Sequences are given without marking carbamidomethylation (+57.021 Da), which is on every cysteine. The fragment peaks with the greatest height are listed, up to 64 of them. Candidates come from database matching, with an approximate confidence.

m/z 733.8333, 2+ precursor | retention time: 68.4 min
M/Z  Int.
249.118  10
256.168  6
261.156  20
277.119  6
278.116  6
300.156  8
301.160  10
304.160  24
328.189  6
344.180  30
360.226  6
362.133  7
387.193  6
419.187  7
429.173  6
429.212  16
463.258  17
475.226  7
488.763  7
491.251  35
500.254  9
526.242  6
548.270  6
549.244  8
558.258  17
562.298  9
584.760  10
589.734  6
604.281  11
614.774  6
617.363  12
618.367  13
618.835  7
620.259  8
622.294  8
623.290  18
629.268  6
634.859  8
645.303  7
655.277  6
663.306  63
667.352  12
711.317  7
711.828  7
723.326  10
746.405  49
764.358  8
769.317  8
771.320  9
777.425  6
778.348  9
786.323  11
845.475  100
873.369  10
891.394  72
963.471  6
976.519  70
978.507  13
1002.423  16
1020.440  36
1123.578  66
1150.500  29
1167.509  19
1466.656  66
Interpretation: EGLFENNPFDER
Confidence: confident
Molecular formula: C64H91N17O23
Monoisotopic mass: 1465.6474 Da
Explained intensity: 35%
Measured neutral mass: 1465.652 Da
Order not fixed by the main ion series: E1-L3, P8-F9, E11-R12
Fragment assignments: y2 = 304.16 | y3 = 419.19 | y5 = 663.31 | y7 = 891.39 | y8 = 1020.44 | y9 = 1167.51 | b3 = 300.16 | y5-18 = 645.30 | y7-18 = 873.37 | y8-18 = 1002.42 | y9-17 = 1150.50 | b4-18 = 429.21 | b5-18 = 558.26 | precursor = 1466.66
Further peaks fit a co-eluting peptide: TEIFMVESGIVNK/2 at m/z 733.88, with y2 = 261.16 | b3 = 344.18 | y3 = 360.23 | b4 = 491.25 | y6 = 617.36 | b5 = 622.29 | y7 = 746.41 | y8 = 845.48 | y9 = 976.52 | y10 = 1123.58

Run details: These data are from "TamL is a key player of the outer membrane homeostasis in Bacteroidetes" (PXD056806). Organism(s): Flavobacterium johnsoniae. Experimental condition: medium: CYE medium. The protease used was trypsin. Note that the instrument was timsTOF Pro.